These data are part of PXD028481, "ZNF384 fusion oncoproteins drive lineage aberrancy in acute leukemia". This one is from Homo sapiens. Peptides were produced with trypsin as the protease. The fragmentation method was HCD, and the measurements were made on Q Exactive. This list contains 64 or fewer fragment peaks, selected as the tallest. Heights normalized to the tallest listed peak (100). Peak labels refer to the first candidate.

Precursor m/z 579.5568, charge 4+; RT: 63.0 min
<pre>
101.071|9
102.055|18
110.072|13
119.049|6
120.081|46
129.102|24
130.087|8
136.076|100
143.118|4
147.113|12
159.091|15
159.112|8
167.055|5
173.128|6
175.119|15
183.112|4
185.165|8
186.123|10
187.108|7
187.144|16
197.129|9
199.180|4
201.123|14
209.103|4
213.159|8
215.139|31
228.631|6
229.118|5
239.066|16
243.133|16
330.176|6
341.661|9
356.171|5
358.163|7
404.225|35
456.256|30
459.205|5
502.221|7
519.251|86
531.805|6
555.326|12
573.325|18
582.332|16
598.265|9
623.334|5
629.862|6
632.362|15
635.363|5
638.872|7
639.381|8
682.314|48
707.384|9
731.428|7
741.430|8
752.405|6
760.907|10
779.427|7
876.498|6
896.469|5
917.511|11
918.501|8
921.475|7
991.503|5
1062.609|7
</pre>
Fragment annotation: 175.119 (y1 +R); 404.225 (y4 +GAT); 519.251 (y5 +N[Deamidated]); 682.314 (y6 +Y); 341.661 (y6^2); 186.123 (b2 +GK); 635.363 (b6); 876.498 (b8 +QL); 1062.609 (b10 +SV); 531.805 (b10^2); 582.332 (b11^2 +T); 638.872 (b12^2 +L); 760.907 (b14^2 +ED); 330.176 (y3-17); 502.221 (y5-17); 573.325 (b11-18^2); 629.862 (b12-18^2); 159.112 (int(SV-28)); 173.128 (int(LS-28)); 183.112 (int(LS-18)); 187.108 (int(SV)); 187.144 (int(TL-28)); 197.129 (int(TL-18)); 201.123 (int(LS)); 215.139 (int(TL)); 229.118 (int(DL)); 243.133 (int(LE)); 358.163 (int(LED)); 459.205 (int(TLED)); 101.071 (imm Q); 102.055 (imm E); 110.072 (imm H); 136.076 (imm Y)
Peptide candidates: {"GKNVVHQLSVTLEDLYN[Deamidated]GATR": "confident"}
Modified residues: deamidation on N17
Intensity explained: 64%
Bonds covered: 11 of 20
Protein: DnaJ homolog subfamily A member 1 (DNAJA1, P31689)
Residues: 104-124
Neutral mass: 2314.198 Da
Order not fixed by the main ion series: G1-K2, N3-H6, Q7-L8, S9-V10, E13-D14, G18-T20